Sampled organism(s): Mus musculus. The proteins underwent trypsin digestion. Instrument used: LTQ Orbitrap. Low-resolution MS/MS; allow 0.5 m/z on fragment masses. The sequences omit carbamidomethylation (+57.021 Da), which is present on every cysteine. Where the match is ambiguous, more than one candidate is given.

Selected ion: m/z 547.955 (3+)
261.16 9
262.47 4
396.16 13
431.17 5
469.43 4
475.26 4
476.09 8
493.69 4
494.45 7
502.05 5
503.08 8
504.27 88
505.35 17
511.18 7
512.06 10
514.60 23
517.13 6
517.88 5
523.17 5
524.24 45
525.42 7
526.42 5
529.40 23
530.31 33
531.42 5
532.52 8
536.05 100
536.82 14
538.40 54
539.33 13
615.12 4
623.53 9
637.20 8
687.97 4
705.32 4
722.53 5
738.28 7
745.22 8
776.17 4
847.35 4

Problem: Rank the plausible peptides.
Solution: K[Label:13C(6)]YEMFAQTLQQSR[Label:13C(6)]
Certainty: firm, 99%

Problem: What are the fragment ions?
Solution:
524.24 → y4+
396.16 → y3+
623.53 → b10++
745.22 → y12-H2O++
637.20 → y5+
503.08 → b8++
738.28 → y6+
525.42 → y4+ M+1
705.32 → b5+
687.97 → b11++
776.17 → b6+
469.43 → y8++

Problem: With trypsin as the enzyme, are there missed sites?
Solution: No missed cleavages.

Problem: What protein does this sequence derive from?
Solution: Transitional endoplasmic reticulum ATPase (Vcp, Q01853), residues 754 to 766.